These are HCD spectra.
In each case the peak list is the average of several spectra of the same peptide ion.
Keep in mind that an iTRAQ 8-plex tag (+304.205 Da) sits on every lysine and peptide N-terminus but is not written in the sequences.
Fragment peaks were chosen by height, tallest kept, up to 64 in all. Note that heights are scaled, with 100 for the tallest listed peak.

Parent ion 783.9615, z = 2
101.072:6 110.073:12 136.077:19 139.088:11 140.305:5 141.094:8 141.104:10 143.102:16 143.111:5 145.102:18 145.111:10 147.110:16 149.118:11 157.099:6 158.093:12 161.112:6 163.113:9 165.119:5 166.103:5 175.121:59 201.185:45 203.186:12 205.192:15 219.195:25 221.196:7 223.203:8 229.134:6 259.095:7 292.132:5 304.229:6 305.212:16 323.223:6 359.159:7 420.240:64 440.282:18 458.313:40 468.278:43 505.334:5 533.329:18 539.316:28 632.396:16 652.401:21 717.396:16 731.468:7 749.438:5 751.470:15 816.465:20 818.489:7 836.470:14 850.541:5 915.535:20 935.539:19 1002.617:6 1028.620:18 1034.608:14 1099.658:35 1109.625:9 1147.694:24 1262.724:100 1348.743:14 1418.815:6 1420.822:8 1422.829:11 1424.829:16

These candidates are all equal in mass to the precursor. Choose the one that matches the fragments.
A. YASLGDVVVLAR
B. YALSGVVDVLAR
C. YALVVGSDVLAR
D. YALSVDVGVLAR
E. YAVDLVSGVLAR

Option C, YALVVGSDVLAR.

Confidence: 99%
Peaks accounted for: 175.121 (y1), 458.313 (y4), 717.396 (y7), 816.465 (y8), 915.535 (y9), 1028.620 (y10), 1099.658 (y11), 468.278 (b1), 539.316 (b2), 652.401 (b3), 751.470 (b4), 850.541 (b5), 1109.625 (b8), 158.093 (y1-NH3), 229.134 (y2-NH3), 440.282 (a1), 359.159 (int(VGSD)), 136.077 (Y immonium), 305.212 (tag ion)